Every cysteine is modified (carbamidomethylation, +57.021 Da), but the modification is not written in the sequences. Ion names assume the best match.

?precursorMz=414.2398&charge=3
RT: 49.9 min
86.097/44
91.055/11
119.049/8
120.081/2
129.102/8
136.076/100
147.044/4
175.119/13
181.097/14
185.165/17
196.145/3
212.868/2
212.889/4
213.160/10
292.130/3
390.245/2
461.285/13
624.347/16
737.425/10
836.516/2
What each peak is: immonium L/I 86.10, immonium Y 136.08, y1 175.12, int LV-CO 185.17, int LV 213.16, b2 292.13, y3 390.25, y4 461.29, y5 624.35, y6 737.43
Top candidate: YQLVIYASKR (99%)
Formula: C58H93N15O15
Monoisotopic mass: 1239.6976 Da
Precursor error: +0.0 ppm
Share of listed intensity explained: 80%
Bonds covered: 6 of 9
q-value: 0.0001
Neutral mass: 1239.698 Da

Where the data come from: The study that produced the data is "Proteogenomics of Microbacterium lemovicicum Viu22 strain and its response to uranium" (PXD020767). In terms of species, the sample is from Microbacterium sp. LEw-1055. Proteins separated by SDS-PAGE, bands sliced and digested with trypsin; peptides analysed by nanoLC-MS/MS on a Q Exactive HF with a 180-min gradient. Sample conditions: strain: Viu22. Enzyme: trypsin. Instrument used: Q Exactive HF.